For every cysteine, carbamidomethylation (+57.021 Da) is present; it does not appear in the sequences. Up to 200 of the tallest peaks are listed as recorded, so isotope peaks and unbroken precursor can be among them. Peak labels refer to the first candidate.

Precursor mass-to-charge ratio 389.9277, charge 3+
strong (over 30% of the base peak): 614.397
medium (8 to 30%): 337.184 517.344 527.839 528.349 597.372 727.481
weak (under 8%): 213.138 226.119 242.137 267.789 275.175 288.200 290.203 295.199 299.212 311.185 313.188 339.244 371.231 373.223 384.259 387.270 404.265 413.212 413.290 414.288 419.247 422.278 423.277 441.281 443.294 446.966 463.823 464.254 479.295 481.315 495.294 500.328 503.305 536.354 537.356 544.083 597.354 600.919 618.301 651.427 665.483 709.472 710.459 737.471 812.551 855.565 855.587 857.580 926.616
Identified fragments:
  313.19 b4
  384.26 internal-AAKL
  404.27 y3
  413.29 a5
  441.28 b5
  500.33 y4-NH3
  517.34 y4
  527.84 y10²⁺
  536.35 b6-H2O
  537.36 b6-H2O+i
  597.37 y5-NH3
  614.40 y5
  651.43 b7
  709.47 y6-H2O
  710.46 y6-NH3
  727.48 y6
  855.59 y7
  926.62 y8
Interpretation: LGAAKLPIKTR (prob. 90%)
Modifications: none; Formula: C53H98N16O13; Share of listed intensity explained: 61%; Cleavages seen: 7 of 10; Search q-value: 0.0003; Organism: Brucella abortus; Observed mass: 1166.761 Da

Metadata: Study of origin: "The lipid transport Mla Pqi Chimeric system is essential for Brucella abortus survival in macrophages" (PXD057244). The sample was taken from Brucella abortus. Sample details: material: cell lysate; extract: Strep-tag affinity pull-down of MpcA (MagStrep XT beads). Enzymatic digestion was performed using trypsin. MS instrument: timsTOF Pro.